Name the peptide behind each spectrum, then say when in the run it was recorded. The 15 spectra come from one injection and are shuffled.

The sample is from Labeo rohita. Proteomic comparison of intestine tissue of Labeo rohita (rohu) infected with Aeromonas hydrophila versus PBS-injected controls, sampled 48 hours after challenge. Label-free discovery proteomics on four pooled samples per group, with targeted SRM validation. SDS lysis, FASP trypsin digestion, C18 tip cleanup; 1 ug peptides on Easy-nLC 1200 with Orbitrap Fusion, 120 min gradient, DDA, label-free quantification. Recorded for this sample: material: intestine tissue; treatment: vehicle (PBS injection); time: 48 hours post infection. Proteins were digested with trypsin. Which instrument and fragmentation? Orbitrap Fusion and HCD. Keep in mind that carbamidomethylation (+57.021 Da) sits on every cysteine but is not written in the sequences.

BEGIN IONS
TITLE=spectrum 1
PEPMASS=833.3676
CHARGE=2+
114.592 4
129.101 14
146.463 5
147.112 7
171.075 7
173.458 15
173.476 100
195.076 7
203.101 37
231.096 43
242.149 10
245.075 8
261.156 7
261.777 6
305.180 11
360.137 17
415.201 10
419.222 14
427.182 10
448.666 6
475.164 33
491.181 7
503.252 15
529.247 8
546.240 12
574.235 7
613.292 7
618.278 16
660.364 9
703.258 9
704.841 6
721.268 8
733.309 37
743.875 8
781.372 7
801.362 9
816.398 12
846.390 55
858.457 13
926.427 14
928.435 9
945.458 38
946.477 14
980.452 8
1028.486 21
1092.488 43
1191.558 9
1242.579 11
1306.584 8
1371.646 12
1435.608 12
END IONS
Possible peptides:
1) TEEDVM[Oxidation]VLDDQNNK | 99%
Marked peaks: 147.112 y1, 261.156 y2, 503.252 y4, 618.278 y5, 733.309 y6, 846.390 y7, 945.458 y8, 1092.488 y9, 1191.558 y10, 1306.584 y11, 1435.608 y12, 231.096 b2, 360.137 b3, 475.164 b4, 574.235 b5, 721.268 b6, 129.101 y1-H2O, 928.435 y8-NH3, 703.258 b6-H2O, 203.101 a2, 546.240 a5, 801.362 p-CH4SO²⁺, 245.075 ED internal, 491.181 EDVM[Oxidation] internal
Eluted at 44.3 min

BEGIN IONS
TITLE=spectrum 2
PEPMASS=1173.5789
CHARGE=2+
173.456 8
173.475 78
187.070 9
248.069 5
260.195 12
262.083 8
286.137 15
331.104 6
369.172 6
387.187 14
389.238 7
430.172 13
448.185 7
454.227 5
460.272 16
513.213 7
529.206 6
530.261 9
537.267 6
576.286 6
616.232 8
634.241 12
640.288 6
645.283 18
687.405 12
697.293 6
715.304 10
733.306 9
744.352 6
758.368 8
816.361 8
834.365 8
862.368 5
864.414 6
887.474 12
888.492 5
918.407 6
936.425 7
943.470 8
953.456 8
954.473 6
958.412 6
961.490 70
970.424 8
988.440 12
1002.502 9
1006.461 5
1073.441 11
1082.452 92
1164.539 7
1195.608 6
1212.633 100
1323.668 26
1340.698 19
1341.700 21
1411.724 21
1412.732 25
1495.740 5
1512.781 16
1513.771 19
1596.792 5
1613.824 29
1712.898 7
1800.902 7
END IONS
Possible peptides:
1) GEVTCSVTTAQPLDEANLAELK | 99%
Marked peaks: 260.195 y2, 389.238 y3, 460.272 y4, 687.405 y6, 887.474 y8, 1002.502 y9, 1212.633 y11, 1340.698 y12, 1411.724 y13, 1512.781 y14, 1613.824 y15, 1712.898 y16, 187.070 b2, 286.137 b3, 387.187 b4, 634.241 b6, 733.306 b7, 834.365 b8, 1006.461 b10, 1195.608 y11-NH3, 1323.668 y12-NH3, 1495.740 y14-NH3, 1596.792 y15-NH3, 369.172 b4-H2O, 529.206 b5-H2O, 616.232 b6-H2O, 715.304 b7-H2O, 816.361 b8-H2O, 988.440 b10-H2O, 248.069 CS internal, 262.083 TC internal, 448.185 VTCS internal, 454.227 QPLD internal, 640.288 PLDEAN internal, 1341.700 y12 13C, 1412.732 y13 13C
Eluted at 73.0 min

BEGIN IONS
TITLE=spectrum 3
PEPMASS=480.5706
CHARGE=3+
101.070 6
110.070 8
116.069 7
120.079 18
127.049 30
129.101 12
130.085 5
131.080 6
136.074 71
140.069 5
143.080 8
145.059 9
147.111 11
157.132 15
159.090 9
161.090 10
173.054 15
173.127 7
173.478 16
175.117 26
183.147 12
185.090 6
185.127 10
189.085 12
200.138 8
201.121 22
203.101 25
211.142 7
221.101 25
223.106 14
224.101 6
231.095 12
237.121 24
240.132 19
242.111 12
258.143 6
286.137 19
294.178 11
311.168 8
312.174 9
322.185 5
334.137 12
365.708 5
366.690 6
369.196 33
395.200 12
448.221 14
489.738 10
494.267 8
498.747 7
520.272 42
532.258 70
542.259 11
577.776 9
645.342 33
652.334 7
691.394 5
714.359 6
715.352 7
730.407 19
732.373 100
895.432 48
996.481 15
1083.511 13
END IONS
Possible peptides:
1) GDLASTYSLYGHR | 99%
Marked peaks: 175.117 y1, 312.174 y2, 369.196 y3, 532.258 y4, 645.342 y5, 732.373 y6, 366.690 y6²⁺, 895.432 y7, 448.221 y7²⁺, 996.481 y8, 498.747 y8²⁺, 1083.511 y9, 542.259 y9²⁺, 577.776 y10²⁺, 173.054 b2, 286.137 b3, 714.359 y6-H2O, 715.352 y6-NH3, 489.738 y8-H2O²⁺, 145.059 a2, 258.143 a3, 157.132 LA-CO internal, 161.090 ST-CO internal, 173.127 SL-CO internal, 185.127 LA internal, 189.085 ST internal, 201.121 SL internal, 110.070 immonium H, 136.074 immonium Y
Eluted at 50.7 min

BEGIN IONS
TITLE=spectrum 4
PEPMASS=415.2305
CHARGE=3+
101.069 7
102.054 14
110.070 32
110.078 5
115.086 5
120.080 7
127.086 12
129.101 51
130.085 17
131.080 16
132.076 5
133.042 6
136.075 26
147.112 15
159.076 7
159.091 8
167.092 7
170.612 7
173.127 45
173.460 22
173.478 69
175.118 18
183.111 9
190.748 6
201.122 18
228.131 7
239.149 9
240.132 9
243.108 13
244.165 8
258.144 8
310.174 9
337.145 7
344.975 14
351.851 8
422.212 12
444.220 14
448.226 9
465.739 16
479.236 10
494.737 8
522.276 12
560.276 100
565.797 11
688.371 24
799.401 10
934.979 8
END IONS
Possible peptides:
1) ISLNQKPNSSR | 99%
Marked peaks: 175.118 y1, 560.276 y5, 688.371 y6, 465.739 y8²⁺, 522.276 y9²⁺, 565.797 y10²⁺, 201.122 b2, 799.401 y7-NH3, 183.111 b2-H2O, 173.127 a2, 101.069 immonium Q
Eluted at 22.4 min

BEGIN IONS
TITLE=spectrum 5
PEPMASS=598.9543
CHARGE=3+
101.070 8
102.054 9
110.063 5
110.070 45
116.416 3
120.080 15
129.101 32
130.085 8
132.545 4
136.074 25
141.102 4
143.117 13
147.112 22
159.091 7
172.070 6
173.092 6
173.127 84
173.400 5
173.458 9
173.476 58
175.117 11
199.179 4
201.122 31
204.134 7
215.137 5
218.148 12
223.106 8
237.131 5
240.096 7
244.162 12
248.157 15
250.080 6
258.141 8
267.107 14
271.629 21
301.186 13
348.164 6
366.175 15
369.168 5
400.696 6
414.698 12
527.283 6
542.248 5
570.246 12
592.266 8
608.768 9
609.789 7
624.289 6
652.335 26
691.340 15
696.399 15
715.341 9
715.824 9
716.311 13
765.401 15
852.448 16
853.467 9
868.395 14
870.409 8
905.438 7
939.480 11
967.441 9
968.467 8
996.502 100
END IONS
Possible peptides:
1) HEVPEVHVECMTVTK | 99%
Marked peaks: 147.112 y1, 248.157 y2, 868.395 y7, 967.441 y8, 715.341 y12²⁺, 267.107 b2, 366.175 b3, 592.266 b5, 691.340 b6, 414.698 b7²⁺, 608.768 b10²⁺, 129.101 y1-H2O, 130.085 y1-NH3, 348.164 b3-H2O, 715.824 b12-H2O²⁺, 102.054 immonium E, 110.070 immonium H
Eluted at 43.3 min

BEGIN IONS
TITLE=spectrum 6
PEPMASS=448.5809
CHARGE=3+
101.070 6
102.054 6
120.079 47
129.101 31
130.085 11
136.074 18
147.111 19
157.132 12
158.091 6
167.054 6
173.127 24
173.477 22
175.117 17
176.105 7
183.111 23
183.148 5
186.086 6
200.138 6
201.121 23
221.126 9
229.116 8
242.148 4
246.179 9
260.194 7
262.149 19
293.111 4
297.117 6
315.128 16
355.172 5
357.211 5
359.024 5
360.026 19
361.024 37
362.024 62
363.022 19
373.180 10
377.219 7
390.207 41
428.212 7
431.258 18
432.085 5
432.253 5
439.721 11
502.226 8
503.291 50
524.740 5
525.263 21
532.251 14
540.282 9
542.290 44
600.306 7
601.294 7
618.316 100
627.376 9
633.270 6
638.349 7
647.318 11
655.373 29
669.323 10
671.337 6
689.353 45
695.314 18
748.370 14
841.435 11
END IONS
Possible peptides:
1) KVEGQLADLQSR | 99%
Marked peaks: 175.117 y1, 262.149 y2, 390.207 y3, 503.291 y4, 618.316 y5, 689.353 y6, 357.211 b3, 542.290 b5, 655.373 b6, 841.435 b8, 158.091 y1-NH3, 373.180 y3-NH3, 600.306 y5-H2O, 601.294 y5-NH3, 671.337 y6-H2O, 525.263 b5-NH3, 638.349 b6-NH3, 627.376 a6, 297.117 EGQ-H2O internal, 315.128 EGQ internal, 428.212 EGQL internal, 101.070 immonium Q, 102.054 immonium E
Eluted at 35.2 min

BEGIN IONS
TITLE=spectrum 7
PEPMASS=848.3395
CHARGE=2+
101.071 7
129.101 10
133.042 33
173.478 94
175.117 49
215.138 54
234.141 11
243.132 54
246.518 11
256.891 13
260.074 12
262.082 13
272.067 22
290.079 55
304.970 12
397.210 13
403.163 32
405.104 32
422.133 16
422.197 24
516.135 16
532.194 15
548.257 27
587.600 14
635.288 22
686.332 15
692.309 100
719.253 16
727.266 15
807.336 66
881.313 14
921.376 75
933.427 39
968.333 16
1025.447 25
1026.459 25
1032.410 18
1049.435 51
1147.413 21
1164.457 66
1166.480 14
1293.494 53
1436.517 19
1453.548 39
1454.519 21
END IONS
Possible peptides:
1) IECEDQNDGSCNVR | 99%
Marked peaks: 175.117 y1, 548.257 y4, 635.288 y5, 692.309 y6, 807.336 y7, 921.376 y8, 1049.435 y9, 1164.457 y10, 1293.494 y11, 727.266 y12²⁺, 243.132 b2, 403.163 b3, 1032.410 y9-NH3, 1436.517 y12-NH3, 215.138 a2, 262.082 EC-CO internal, 272.067 EC-H2O internal, 290.079 EC internal, 405.104 CED internal, 101.071 immonium Q, 133.042 immonium C(cam)
Eluted at 26.8 min

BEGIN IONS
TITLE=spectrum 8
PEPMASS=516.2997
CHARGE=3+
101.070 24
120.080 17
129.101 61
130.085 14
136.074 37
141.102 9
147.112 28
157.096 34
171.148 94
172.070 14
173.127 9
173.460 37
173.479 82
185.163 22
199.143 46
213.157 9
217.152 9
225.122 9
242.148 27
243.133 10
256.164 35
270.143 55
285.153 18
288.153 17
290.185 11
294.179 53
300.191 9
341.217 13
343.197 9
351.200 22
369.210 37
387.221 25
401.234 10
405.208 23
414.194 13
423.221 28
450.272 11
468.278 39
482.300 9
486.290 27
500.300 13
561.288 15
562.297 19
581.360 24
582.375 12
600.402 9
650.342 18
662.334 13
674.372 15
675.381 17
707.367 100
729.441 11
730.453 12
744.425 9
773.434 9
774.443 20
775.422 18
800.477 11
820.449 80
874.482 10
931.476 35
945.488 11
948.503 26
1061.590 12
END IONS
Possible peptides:
1) VVSTVLQLGNIEFK | 99%
Marked peaks: 147.112 y1, 294.179 y2, 423.221 y3, 650.342 y5, 707.367 y6, 820.449 y7, 948.503 y8, 1061.590 y9, 199.143 b2, 387.221 b4, 486.290 b5, 129.101 y1-H2O, 130.085 y1-NH3, 405.208 y3-H2O, 931.476 y8-NH3, 369.210 b4-H2O, 468.278 b5-H2O, 581.360 b6-H2O, 171.148 a2, 172.070 GN internal, 185.163 VL-CO internal, 213.157 VL internal, 225.122 IE-H2O internal, 242.148 LQ internal, 243.133 IE internal, 270.143 VST-H2O internal, 285.153 LGN internal, 288.153 VST internal, 341.217 VLQ internal, 401.234 STVL internal, 414.194 GNIE internal, 101.070 immonium Q, 120.080 immonium F
Probable co-eluting peptide: KLEPIYAEVAGLLK, 3+, precursor 515.31. Ions: 600.402 y6, 729.441 y7, 744.425 b6, 800.477 y8
Eluted at 83.1 min

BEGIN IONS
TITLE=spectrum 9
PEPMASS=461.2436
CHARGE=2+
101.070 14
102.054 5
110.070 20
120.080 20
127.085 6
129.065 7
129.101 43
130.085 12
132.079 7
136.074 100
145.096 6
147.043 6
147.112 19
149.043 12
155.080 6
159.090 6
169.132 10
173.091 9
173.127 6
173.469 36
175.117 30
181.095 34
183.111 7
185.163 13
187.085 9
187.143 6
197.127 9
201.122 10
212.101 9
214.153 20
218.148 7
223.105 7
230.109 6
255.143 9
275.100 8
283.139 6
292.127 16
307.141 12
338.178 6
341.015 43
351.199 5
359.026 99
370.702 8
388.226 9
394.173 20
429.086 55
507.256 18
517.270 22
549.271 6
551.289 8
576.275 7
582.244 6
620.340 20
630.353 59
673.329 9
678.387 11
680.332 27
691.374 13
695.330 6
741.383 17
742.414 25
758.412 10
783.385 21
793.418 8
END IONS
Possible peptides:
1) YQIEVNR | 95%
Marked peaks: 175.117 y1, 388.226 y3, 517.270 y4, 630.353 y5, 758.412 y6, 292.127 b2, 741.383 y6-NH3, 370.702 y6-H2O²⁺, 275.100 b2-NH3, 101.070 immonium Q, 102.054 immonium E, 136.074 immonium Y
Eluted at 37.4 min

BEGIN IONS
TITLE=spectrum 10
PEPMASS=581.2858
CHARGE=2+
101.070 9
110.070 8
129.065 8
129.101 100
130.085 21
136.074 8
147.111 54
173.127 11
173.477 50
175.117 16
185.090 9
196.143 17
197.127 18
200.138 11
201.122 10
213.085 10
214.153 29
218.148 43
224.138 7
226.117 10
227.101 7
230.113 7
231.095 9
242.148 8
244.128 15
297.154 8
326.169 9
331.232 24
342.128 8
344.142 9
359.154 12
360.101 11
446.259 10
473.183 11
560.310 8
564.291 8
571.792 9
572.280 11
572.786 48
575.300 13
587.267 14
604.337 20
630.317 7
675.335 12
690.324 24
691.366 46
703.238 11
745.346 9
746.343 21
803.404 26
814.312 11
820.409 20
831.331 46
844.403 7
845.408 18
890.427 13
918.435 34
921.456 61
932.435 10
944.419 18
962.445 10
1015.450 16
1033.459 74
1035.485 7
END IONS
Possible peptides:
1) KDDIDEDIAK | 99%
Marked peaks: 147.111 y1, 218.148 y2, 331.232 y3, 446.259 y4, 575.300 y5, 690.324 y6, 803.404 y7, 918.435 y8, 1033.459 y9, 244.128 b2, 359.154 b3, 587.267 b5, 831.331 b7, 944.419 b8, 1015.450 b9, 129.101 y1-H2O, 130.085 y1-NH3, 200.138 y2-H2O, 201.122 y2-NH3, 226.117 b2-H2O, 227.101 b2-NH3, 342.128 b3-NH3, 814.312 b7-NH3, 572.280 p-H2O²⁺, 344.142 DDI internal, 360.101 DED internal, 473.183 DIDE internal
Eluted at 30.3 min

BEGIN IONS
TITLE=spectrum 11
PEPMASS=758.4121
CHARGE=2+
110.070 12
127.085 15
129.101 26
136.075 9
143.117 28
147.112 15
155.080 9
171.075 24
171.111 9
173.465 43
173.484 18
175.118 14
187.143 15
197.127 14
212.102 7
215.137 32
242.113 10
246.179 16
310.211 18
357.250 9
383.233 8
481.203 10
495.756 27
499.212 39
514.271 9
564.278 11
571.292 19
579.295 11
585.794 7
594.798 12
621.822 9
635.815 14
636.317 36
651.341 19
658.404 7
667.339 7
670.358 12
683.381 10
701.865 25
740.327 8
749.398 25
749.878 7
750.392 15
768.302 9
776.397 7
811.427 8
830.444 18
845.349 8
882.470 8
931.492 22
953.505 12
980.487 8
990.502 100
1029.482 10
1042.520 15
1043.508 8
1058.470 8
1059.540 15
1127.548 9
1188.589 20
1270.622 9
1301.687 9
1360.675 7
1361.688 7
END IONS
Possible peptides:
1) ITLEQTGDKFHVK | 99%
Marked peaks: 147.112 y1, 246.179 y2, 383.233 y3, 658.404 y5, 830.444 y7, 931.492 y8, 1059.540 y9, 1188.589 y10, 594.798 y10²⁺, 1301.687 y11, 651.341 y11²⁺, 701.865 y12²⁺, 215.137 b2, 1270.622 b11, 635.815 b11²⁺, 129.101 y1-H2O, 1042.520 y9-NH3, 585.794 y10-H2O²⁺, 197.127 b2-H2O, 310.211 b3-H2O, 187.143 a2, 749.398 p-H2O²⁺, 110.070 immonium H
Eluted at 40.1 min

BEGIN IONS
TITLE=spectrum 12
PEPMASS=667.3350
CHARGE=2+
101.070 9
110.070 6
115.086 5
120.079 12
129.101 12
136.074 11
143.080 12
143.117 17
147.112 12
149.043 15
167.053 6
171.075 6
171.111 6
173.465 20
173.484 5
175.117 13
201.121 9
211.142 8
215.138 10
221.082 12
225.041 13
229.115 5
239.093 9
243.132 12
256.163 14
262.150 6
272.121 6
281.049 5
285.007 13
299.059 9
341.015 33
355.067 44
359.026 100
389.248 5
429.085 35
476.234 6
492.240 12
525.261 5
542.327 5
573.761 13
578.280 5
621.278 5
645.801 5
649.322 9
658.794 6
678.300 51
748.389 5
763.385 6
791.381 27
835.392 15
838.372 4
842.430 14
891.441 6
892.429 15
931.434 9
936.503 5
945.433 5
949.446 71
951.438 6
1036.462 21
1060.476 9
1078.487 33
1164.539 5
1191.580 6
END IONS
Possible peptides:
1) AALEGTLGETESR | 99%
Marked peaks: 175.117 y1, 262.150 y2, 492.240 y4, 621.278 y5, 678.300 y6, 791.381 y7, 892.429 y8, 949.446 y9, 1078.487 y10, 1191.580 y11, 143.080 b2, 256.163 b3, 931.434 y9-H2O, 1060.476 y10-H2O, 525.261 b6-H2O, 115.086 a2
Eluted at 43.3 min

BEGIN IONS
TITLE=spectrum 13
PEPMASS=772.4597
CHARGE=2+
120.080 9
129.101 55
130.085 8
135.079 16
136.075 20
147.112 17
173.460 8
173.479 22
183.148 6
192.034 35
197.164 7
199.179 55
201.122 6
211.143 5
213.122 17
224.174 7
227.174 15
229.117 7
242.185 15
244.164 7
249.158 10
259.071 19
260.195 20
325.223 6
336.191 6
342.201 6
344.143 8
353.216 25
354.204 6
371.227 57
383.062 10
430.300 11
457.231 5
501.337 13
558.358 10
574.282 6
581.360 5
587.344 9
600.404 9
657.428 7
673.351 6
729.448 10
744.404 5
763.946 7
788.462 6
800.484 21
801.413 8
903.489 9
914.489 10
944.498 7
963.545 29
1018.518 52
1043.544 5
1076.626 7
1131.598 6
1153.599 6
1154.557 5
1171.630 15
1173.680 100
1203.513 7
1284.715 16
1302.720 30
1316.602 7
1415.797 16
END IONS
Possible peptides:
1) KLEPIYAEVAGLLK | 99%
Marked peaks: 147.112 y1, 260.195 y2, 430.300 y4, 501.337 y5, 600.404 y6, 729.448 y7, 800.484 y8, 963.545 y9, 1076.626 y10, 1173.680 y11, 587.344 y11²⁺, 1302.720 y12, 1415.797 y13, 242.185 b2, 371.227 b3, 581.360 b5, 944.498 b8, 1171.630 b11, 1284.715 b12, 129.101 y1-H2O, 130.085 y1-NH3, 224.174 b2-H2O, 353.216 b3-H2O, 354.204 b3-NH3, 763.946 p-NH3²⁺, 183.148 PI-CO internal, 199.179 LL-CO internal, 201.122 EV-CO internal, 211.143 PI internal, 227.174 LL internal, 229.117 EV internal, 574.282 PIYAE internal, 673.351 PIYAEV internal, 136.075 immonium Y
Eluted at 83.7 min

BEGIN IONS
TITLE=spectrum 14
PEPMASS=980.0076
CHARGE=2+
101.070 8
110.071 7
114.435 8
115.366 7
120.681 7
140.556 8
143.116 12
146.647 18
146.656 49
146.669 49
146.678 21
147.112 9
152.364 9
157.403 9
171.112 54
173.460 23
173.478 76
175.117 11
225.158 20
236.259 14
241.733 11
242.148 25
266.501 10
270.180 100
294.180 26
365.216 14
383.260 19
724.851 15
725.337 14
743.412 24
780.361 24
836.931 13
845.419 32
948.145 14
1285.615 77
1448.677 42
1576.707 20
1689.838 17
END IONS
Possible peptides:
1) VAVLQYGNENQHQLAFK | 99%
Marked peaks: 147.112 y1, 294.180 y2, 365.216 y3, 743.412 y6, 1285.615 y11, 1448.677 y12, 724.851 y12²⁺, 1689.838 y14, 845.419 y14²⁺, 171.112 b2, 270.180 b3, 383.260 b4, 780.361 y13-NH3²⁺, 143.116 a2, 242.148 LQ internal, 101.070 immonium Q, 110.071 immonium H
Eluted at 56.1 min

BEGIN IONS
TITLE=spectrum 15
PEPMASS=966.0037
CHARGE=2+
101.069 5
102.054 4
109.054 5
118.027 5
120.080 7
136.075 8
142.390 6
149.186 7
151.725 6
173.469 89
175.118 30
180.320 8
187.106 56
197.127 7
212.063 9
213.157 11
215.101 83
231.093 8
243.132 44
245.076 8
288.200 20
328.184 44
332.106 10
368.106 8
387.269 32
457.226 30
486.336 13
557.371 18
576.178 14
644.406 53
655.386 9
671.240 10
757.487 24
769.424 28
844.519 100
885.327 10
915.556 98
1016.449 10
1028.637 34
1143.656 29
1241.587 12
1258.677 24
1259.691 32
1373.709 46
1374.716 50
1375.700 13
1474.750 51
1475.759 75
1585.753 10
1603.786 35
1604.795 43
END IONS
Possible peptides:
1) DVIETDDDLASLSAVVLR | 99%
Marked peaks: 175.118 y1, 288.200 y2, 387.269 y3, 486.336 y4, 557.371 y5, 644.406 y6, 757.487 y7, 844.519 y8, 915.556 y9, 1028.637 y10, 1143.656 y11, 1373.709 y13, 1474.750 y14, 215.101 b2, 328.184 b3, 457.226 b4, 187.106 a2, 213.157 VI internal, 243.132 IE internal, 332.106 TDD internal, 102.054 immonium E, 1374.716 y13 13C, 1475.759 y14 13C
Eluted at 98.0 min